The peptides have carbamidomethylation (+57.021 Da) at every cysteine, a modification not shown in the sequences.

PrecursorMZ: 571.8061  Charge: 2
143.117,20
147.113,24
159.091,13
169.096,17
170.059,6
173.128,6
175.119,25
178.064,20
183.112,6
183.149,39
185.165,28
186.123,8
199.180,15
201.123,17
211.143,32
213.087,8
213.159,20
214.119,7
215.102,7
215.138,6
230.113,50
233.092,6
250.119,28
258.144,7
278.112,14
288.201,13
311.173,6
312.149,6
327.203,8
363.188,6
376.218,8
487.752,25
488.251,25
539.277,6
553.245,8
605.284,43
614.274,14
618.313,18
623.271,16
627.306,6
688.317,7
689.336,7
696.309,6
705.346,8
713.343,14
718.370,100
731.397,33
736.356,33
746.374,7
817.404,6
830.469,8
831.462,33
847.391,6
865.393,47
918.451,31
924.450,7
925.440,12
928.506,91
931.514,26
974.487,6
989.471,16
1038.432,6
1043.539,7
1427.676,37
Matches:
1) VDPLLSQQDK - 99%
Modifications: none; Chemical formula: C49H83N13O18; Precursor mass error: -0.2 ppm; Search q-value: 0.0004; Observed mass: 1141.598 Da
Labelled peaks:
y1: 147.113
b2: 215.102
b3: 312.149
y5: 605.284
y6: 718.370
y7: 831.462
y8: 928.506
y9: 1043.539

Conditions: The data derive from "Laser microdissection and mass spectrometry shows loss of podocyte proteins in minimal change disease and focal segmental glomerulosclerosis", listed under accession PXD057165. This sample is of Homo sapiens origin. Proteolysis was carried out with trypsin. Instrument: Q Exactive.